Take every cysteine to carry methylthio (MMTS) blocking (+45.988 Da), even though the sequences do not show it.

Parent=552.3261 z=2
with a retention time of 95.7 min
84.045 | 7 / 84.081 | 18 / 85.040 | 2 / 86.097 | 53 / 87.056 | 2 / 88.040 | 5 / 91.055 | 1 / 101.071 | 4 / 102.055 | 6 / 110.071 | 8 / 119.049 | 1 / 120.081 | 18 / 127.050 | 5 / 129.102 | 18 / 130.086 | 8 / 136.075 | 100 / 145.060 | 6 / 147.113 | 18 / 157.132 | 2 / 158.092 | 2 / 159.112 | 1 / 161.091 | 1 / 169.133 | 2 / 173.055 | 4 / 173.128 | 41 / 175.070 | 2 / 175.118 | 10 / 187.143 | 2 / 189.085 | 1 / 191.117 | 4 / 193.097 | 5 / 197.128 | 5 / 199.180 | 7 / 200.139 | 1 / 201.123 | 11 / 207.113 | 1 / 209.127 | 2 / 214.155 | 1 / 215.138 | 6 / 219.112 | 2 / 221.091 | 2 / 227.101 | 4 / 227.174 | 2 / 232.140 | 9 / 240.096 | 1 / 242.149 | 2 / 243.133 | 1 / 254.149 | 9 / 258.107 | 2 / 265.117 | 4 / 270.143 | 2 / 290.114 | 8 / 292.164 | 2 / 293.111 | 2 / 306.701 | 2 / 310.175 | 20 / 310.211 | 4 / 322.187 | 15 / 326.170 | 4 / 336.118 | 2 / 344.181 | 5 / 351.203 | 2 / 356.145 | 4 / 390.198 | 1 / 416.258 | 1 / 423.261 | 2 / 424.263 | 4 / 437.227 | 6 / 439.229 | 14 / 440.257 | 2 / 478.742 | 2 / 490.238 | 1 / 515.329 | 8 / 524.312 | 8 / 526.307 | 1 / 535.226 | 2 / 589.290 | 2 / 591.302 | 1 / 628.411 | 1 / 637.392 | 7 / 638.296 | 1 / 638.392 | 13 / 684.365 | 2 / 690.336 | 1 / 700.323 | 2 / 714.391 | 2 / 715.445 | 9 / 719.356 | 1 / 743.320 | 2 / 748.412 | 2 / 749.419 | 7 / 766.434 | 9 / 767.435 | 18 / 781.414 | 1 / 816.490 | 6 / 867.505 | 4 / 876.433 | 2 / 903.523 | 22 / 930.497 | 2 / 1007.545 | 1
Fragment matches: immonium Q-NH3 at 84.045; immonium L/I at 86.097; immonium Q at 101.071; y(1)-NH3 at 158.092; a(2) at 173.128; y(1) at 175.118; b(2) at 201.123; b(3)-H2O at 270.143; y(3) at 416.258; y(4) at 515.329; y(5) at 628.411; y(6) at 715.445; y(7) at 816.490; y(8) at 903.523
Shortlist:
1. SISTSIVQLR: 99%
Molecular formula: C47H86N14O16 | Calculated monoisotopic mass: 1102.6346 Da | Error: +2.7 ppm | Explained intensity: 26% | Bond coverage: 7 of 9 | Neutral mass: 1102.638 Da | Order not fixed by the main ion series: S1-I2, Q8-L9
Further peaks fit a co-eluting peptide: DGYELTIYK/2 at m/z 551.28, with y(1) at 147.113; b(2) at 173.055; y(2) at 310.175; b(3) at 336.118; y(3) at 423.261; y(5) at 637.392; y(6) at 766.434

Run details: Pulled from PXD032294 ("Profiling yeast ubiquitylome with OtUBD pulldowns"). The sample originates from Saccharomyces cerevisiae. The sample: material: whole cell lysate, affinity pulldown eluate; medium: YPD; time: mid-exponential phase. The sample was digested using trypsin. Instrument | Q Exactive.